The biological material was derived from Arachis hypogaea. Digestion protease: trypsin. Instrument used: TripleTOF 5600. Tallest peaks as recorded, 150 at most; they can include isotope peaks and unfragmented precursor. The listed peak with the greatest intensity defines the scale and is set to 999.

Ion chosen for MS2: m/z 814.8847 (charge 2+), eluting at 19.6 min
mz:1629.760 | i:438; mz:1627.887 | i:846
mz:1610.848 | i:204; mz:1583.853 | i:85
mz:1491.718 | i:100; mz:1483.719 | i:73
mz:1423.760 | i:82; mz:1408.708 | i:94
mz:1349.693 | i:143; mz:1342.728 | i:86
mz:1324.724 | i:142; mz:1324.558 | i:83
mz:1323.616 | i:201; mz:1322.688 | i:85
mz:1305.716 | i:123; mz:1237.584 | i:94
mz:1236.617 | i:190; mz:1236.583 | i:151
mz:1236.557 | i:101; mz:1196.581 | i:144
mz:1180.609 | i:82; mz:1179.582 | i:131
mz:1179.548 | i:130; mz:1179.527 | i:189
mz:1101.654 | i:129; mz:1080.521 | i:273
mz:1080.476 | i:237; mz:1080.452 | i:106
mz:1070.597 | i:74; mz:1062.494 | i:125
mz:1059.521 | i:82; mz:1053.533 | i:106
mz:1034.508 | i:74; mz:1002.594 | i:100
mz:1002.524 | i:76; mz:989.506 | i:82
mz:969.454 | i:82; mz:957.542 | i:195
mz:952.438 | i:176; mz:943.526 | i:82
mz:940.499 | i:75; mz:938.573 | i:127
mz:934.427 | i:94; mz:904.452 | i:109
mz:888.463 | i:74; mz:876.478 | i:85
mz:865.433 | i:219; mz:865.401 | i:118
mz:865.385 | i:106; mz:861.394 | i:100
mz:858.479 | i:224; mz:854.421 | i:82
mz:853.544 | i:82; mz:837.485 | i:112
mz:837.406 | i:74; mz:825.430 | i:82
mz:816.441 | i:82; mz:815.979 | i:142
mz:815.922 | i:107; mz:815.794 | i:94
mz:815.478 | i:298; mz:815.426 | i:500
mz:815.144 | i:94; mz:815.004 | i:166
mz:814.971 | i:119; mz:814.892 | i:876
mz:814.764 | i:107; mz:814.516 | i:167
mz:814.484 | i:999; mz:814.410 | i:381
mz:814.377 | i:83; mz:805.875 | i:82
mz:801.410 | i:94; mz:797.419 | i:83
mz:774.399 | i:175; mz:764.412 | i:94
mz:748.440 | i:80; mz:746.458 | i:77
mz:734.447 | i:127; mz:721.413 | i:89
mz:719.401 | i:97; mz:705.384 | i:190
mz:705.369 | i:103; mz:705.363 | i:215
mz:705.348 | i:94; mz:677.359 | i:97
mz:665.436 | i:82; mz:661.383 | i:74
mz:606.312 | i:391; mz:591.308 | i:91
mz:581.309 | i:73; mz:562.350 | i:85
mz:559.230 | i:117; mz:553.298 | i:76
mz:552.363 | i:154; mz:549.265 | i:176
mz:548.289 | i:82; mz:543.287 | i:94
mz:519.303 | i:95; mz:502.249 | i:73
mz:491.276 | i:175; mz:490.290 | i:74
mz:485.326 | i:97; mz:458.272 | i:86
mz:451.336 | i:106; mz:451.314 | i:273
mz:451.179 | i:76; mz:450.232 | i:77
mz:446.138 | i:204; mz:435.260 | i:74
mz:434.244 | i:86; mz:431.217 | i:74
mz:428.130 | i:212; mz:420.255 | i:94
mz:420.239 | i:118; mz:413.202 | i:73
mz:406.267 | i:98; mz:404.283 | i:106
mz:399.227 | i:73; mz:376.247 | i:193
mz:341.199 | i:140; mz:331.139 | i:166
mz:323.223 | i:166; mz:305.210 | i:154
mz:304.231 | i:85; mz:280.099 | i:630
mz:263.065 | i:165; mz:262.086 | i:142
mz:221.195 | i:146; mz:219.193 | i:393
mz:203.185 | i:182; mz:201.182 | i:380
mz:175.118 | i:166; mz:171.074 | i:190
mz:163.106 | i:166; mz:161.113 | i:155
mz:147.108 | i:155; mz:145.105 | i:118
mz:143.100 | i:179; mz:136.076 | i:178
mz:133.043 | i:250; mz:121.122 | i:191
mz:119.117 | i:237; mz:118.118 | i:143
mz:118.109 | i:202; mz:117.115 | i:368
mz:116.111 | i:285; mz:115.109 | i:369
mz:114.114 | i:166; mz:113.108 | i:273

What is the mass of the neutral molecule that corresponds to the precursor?
M = (m/z − 1.00728) × 2 = 1627.755 Da.

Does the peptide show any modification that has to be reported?
Yes. Modification list: an iTRAQ 8-plex tag on the N-terminus, carbamidomethylation on C5 and carbamidomethylation on C11.

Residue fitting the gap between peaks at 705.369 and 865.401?
Gap of 160.032 observed, consistent with residue mass 160.031 for cysteine (C) with carbamidomethylation.

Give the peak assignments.
280.099: y2 +C[Carbamidomethyl]T
549.265: y5 +VGL
376.247: b1 +[iTRAQ8plex]-A
491.276: b2 +D
606.312: b3 +D
705.369: b4 +V
865.401: b5 +C[Carbamidomethyl]
952.438: b6 +S
1080.476: b7 +Q
1179.548: b8 +V
1236.583: b9 +G
1349.693: b10 +L
262.086: y2-H2O
934.427: b6-H2O
1062.494: b7-H2O
837.406: a5
805.875: precursor-H2O(2+)
133.043: immonium C(cam)
305.210: tag ion
113.108: tag reporter
114.114: tag reporter
115.109: tag reporter
116.111: tag reporter
117.115: tag reporter
118.109: tag reporter
118.118: tag reporter
119.117: tag reporter
121.122: tag reporter
1237.584: b9+i

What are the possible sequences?
[iTRAQ8plex]-ADDVC[Carbamidomethyl]SQVGLC[Carbamidomethyl]T, probability 0.99

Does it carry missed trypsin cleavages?
Missed sites: 0.

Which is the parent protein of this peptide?
Aspartic proteinase (Ahy_B09g096232, A0A444XJA2), residues 342 to 353 (not unique: other genes encoding it, 1).